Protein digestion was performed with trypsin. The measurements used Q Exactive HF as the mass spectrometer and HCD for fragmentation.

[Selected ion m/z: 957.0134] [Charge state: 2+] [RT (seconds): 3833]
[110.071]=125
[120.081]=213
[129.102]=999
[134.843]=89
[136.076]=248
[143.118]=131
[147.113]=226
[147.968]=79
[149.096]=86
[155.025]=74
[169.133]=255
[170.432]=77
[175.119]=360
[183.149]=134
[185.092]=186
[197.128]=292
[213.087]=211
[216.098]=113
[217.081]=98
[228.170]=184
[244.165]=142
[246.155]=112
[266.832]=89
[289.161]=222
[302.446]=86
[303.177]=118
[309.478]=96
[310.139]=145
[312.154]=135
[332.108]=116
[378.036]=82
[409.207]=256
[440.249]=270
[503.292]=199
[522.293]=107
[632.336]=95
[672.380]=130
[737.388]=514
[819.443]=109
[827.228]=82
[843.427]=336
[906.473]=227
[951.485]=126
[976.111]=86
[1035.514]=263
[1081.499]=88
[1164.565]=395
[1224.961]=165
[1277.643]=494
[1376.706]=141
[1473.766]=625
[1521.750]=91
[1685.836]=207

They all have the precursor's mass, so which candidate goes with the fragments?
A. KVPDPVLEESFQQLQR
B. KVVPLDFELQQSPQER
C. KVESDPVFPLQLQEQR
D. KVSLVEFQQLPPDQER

The answer is A.

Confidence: high, 99%
What each peak is:
- immonium F, 120.081
- int VP-CO, 169.133
- y1, 175.119
- int PD-CO, 185.092
- int VP, 197.128
- int PD, 213.087
- int ES, 217.081
- b2, 228.170
- y2, 303.177
- int PDP, 310.139
- int VPD, 312.154
- int VPDP, 409.207
- b4, 440.249
- int PDPVL, 522.293
- y5, 672.380
- y12^2, 737.388
- y6, 819.443
- y14^2, 843.427
- y7, 906.473
- y8, 1035.514
- y9, 1164.565
- y10, 1277.643
- y11, 1376.706
- y12, 1473.766
- y14, 1685.836